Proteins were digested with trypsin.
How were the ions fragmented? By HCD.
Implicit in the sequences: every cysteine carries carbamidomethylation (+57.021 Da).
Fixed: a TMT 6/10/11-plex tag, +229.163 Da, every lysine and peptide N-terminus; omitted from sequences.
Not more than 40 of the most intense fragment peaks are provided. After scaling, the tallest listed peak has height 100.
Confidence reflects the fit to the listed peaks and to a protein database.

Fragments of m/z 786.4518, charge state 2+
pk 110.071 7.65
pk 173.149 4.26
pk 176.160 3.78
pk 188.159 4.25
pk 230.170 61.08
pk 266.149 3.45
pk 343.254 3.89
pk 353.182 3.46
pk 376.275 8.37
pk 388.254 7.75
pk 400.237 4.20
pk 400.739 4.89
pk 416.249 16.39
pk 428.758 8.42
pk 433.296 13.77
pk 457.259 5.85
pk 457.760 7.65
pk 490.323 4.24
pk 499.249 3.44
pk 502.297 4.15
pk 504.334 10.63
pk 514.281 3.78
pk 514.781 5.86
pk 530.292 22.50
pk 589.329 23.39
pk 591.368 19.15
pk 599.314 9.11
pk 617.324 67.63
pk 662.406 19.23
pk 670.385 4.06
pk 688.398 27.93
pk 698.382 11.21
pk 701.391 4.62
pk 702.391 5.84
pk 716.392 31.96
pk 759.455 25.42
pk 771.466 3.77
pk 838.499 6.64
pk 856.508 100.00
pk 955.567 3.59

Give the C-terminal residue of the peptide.
Lysine, written K.

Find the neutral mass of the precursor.
1570.889 Da, the result of (m/z minus 1.00728) times 2.

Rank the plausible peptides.
WNSVPPASAGK
Conf.: 0.99
Alternatives: nothing close

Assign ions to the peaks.
ion	m/z
y7	856.508
b3	617.324
tag ion	230.170
b4	716.392
a4	688.398
y6	759.455
a3	589.329
b2	530.292
y5	662.406
y4	591.368
b1	416.249
y2	433.296
b4-H2O	698.382
y3	504.334
b3-H2O	599.314
y7^2	428.758
y1	376.275
a1	388.254
y7-H2O	838.499
a2	502.297
y8	955.567
internal-PPAS	353.182
internal-PPA	266.149

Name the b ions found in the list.
b1, b2, b3 and b4.

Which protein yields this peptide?
Protein LYRIC (Mtdh, Q80WJ7, Mus musculus), residues 301 to 311.

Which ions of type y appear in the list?
y1, y2, y3, y4, y5, y6, y7 and y8.